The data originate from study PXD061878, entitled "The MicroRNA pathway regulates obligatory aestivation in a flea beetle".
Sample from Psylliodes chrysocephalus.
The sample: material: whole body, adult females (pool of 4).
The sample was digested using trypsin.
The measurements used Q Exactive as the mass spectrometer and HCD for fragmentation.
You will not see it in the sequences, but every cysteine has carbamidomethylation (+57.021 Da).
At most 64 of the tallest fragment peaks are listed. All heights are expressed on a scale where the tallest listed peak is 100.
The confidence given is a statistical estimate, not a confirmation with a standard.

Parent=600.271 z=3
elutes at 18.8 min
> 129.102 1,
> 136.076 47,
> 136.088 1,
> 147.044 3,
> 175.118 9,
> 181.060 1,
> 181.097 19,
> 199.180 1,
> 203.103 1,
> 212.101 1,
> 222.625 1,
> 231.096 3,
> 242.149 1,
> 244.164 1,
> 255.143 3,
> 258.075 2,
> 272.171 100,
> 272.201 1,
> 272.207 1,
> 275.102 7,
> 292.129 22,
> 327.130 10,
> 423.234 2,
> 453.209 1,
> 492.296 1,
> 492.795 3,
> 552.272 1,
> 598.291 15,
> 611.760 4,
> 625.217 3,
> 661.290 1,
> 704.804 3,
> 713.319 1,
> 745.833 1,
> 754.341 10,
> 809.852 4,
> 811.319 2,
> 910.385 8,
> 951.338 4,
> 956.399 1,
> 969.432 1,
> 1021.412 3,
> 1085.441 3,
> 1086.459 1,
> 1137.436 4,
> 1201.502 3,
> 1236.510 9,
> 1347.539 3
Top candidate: YQVSVHENEDPNDPR
Confidence: 99%
Elemental formula: C75H111N23O29; Matched intensity: 75%; Backbone bonds with an ion: 10 of 14; Protein match: Sodium/potassium-transporting ATPase subunit alpha (PSYICH_LOCUS10938, A0A9P0GD64); Taxon: Psylliodes chrysocephalus; Precursor neutral mass: 1797.791 Da; Order not shown by the fragments: Y1-Q2, N8-E9, P11-D13
Labelled peaks:
136.076 immonium Y
175.118 y1
212.101 internal PN
255.143 y2-NH3
272.171 y2
275.102 b2-NH3
292.129 b2
327.130 internal DPN
423.234 internal VSVH
453.209 internal SVHE
598.291 y5
611.760 y10²⁺
661.290 y11²⁺
704.804 y12²⁺
713.319 y6
745.833 y13-NH3²⁺
754.341 y13²⁺
809.852 y14-NH3²⁺
956.399 y8
1085.441 y9
1201.502 b10